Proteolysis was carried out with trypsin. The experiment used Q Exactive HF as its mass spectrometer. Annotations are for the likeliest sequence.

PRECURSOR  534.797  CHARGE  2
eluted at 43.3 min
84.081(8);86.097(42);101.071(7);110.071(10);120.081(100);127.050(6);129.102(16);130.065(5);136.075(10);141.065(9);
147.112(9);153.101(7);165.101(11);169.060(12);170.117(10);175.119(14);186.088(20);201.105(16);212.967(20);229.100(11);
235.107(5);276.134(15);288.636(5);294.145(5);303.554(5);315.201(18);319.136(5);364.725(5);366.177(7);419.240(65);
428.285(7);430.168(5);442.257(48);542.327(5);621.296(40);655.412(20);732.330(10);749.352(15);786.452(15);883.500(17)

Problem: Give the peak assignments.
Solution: 147.112 y1, 315.201 y3, 428.285 y4, 542.327 y5, 655.412 y6, 786.452 y7, 883.500 y8, 442.257 y8++, 186.088 b2, 129.102 y1-H2O, 169.060 b2-NH3, 84.081 imm. K-NH3, 86.097 imm. L/I

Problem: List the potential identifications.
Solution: ANPMLNLPAK 0.99

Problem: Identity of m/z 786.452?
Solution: What appears at m/z 786.452 is y7, namely the last 7 residues (MLNLPAK), charge 1+.

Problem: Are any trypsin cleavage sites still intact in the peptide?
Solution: No missed sites.

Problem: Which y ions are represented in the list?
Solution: y1, y3, y4, y5, y6, y7 and y8.

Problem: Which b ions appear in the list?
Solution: b2.